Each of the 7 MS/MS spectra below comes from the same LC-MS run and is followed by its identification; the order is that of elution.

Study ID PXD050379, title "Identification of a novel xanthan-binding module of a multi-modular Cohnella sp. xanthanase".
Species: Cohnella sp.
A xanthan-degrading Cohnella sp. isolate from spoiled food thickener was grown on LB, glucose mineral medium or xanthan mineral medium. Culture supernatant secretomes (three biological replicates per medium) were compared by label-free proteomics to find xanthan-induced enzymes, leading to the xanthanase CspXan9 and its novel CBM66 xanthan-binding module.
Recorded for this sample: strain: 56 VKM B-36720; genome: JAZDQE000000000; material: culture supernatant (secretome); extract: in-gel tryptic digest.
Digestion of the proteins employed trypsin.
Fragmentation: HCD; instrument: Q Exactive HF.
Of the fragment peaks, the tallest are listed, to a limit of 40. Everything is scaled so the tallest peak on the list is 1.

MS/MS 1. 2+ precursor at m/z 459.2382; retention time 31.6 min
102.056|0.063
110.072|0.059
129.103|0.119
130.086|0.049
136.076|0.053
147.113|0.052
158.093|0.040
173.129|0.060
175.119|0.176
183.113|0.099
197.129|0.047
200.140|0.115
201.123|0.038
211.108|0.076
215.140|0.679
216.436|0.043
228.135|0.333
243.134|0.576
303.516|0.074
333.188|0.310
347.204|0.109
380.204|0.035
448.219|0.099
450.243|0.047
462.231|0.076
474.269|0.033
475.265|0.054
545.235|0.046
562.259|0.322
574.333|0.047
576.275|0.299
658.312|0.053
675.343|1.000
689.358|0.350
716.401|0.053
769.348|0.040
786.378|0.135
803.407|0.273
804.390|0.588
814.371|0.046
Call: IELNDGTR [99%]
Precursor error: +0.5 ppm; Intensity explained: 60%; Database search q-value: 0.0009
Identified fragments:
175.119 → y1
333.188 → y3
448.219 → y4
562.259 → y5
675.343 → y6
804.390 → y7
243.134 → b2
158.093 → y1-NH3
545.235 → y5-NH3
658.312 → y6-NH3
786.378 → y7-H2O
215.140 → a2
102.056 → immonium E
Looks chimeric with: ININDTAR [z=2] - b2 228.135, y3 347.204, y4 462.231, y5 576.275, y6 689.358, y7 803.407

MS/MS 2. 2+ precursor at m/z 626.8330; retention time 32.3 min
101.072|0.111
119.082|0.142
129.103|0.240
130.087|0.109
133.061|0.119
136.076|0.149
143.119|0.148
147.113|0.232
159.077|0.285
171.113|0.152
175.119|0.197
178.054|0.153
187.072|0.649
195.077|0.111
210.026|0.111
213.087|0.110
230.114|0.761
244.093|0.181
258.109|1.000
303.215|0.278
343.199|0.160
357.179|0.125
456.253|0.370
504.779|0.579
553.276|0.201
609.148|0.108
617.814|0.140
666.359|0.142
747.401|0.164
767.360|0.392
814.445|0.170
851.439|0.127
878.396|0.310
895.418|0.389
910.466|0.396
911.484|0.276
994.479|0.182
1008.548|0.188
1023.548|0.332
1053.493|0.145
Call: TQIYEVTDKR [99%]
Precursor error: +4.4 ppm; Intensity explained: 26%; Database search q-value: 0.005
Identified fragments:
175.119 → y1
303.215 → y2
747.401 → y6
910.466 → y7
1023.548 → y8
230.114 → b2
343.199 → b3
213.087 → b2-NH3
101.072 → immonium Q
136.076 → immonium Y

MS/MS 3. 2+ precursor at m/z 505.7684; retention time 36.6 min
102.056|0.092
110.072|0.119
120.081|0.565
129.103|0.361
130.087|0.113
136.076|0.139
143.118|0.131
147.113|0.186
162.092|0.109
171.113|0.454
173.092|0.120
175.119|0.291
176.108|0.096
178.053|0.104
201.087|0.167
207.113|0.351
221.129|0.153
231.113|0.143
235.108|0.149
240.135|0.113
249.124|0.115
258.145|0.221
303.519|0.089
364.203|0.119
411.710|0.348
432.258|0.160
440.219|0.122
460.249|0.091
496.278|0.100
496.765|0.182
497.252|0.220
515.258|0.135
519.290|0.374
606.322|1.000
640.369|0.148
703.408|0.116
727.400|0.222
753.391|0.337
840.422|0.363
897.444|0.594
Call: LGSFSSSAVR [99%]
Precursor error: +3.0 ppm; Intensity explained: 66%; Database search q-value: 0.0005
Identified fragments:
175.119 → y1
432.258 → y4
519.290 → y5
606.322 → y6
753.391 → y7
840.422 → y8
897.444 → y9
171.113 → b2
258.145 → b3
411.710 → y8-H2O++
440.219 → y9-H2O++
240.135 → b3-H2O
143.118 → a2
496.765 → p-H2O++
497.252 → p-NH3++
207.113 → int SF-CO
235.108 → int SF
120.081 → immonium F

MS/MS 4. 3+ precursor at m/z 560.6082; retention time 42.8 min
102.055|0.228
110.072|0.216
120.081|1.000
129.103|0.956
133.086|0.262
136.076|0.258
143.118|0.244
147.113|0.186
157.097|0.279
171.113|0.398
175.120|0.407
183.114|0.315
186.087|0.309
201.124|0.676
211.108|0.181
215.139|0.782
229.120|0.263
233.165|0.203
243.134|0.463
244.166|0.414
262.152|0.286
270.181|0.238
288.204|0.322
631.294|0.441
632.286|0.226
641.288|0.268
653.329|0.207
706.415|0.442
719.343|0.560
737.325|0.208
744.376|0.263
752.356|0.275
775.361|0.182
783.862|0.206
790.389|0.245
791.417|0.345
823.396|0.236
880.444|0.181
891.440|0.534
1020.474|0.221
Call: IEGVNFETHSVYER [99%]
Precursor error: +4.6 ppm; Intensity explained: 52%; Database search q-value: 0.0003
Identified fragments:
175.120 → y1
653.329 → y5
790.389 → y6
891.440 → y7
1020.474 → y8
641.288 → y10++
719.343 → y12++
783.862 → y13++
243.134 → b2
632.286 → y10-H2O++
775.361 → y13-NH3++
215.139 → a2
129.103 → int GV-CO
157.097 → int GV
102.055 → immonium E
110.072 → immonium H
120.081 → immonium F
136.076 → immonium Y

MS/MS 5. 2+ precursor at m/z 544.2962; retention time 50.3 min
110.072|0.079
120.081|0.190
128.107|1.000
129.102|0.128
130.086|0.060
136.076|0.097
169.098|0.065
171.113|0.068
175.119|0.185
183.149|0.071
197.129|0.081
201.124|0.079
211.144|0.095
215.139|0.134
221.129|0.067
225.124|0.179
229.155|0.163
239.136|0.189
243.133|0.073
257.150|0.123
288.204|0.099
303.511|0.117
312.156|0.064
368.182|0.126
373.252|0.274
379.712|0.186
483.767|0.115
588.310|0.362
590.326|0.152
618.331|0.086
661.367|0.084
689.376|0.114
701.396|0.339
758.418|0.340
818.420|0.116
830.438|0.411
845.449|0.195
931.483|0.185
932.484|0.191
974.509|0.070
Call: LGVEAGWLSR [90%]
Precursor error: -4.0 ppm; Intensity explained: 9%; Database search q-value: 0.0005
Identified fragments:
175.119 → y1
618.331 → y5
689.376 → y6
818.420 → y7
974.509 → y9
171.113 → b2

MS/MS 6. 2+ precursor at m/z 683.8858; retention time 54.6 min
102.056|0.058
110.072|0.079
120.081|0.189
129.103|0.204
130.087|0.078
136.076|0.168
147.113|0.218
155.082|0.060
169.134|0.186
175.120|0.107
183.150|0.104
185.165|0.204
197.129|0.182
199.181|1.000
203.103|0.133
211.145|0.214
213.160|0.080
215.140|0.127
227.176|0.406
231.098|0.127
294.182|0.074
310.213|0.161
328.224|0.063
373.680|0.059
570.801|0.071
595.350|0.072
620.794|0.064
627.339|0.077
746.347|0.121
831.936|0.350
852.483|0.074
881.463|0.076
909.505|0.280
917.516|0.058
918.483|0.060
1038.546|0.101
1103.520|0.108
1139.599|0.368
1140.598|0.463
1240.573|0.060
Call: IITEGGSISTLFK selected as M+1 [90%]
Intensity explained: 66%
Identified fragments:
147.113 → y1
294.182 → y2
595.350 → y5
852.483 → y8
909.505 → y9
1038.546 → y10
1139.599 → y11
227.176 → b2
328.224 → b3
129.103 → y1-H2O
130.087 → y1-NH3
310.213 → b3-H2O
199.181 → a2
197.129 → int IT-H2O
203.103 → int TE-CO
215.140 → int IT
231.098 → int TE
102.056 → immonium E
120.081 → immonium F
1140.598 → y11 isotope

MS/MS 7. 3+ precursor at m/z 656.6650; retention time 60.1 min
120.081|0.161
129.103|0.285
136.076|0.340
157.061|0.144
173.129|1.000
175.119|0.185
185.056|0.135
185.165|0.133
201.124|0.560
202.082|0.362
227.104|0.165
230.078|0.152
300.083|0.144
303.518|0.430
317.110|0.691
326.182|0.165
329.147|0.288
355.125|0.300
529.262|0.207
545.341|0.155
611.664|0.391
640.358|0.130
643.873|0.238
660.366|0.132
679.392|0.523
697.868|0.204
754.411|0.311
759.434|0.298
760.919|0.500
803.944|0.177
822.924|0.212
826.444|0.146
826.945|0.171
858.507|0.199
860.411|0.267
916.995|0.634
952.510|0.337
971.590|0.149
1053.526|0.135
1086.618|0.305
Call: SNDMYASIDLVVDKLER [99%]
Precursor error: +3.1 ppm; Intensity explained: 41%; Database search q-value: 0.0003
Identified fragments:
175.119 → y1
545.341 → y4
660.366 → y5
759.434 → y6
858.507 → y7
971.590 → y8
1086.618 → y9
643.873 → y11++
679.392 → y12++
760.919 → y13++
826.444 → y14++
202.082 → b2
317.110 → b3
185.056 → b2-NH3
300.083 → b3-NH3
136.076 → immonium Y
826.945 → y14++ isotope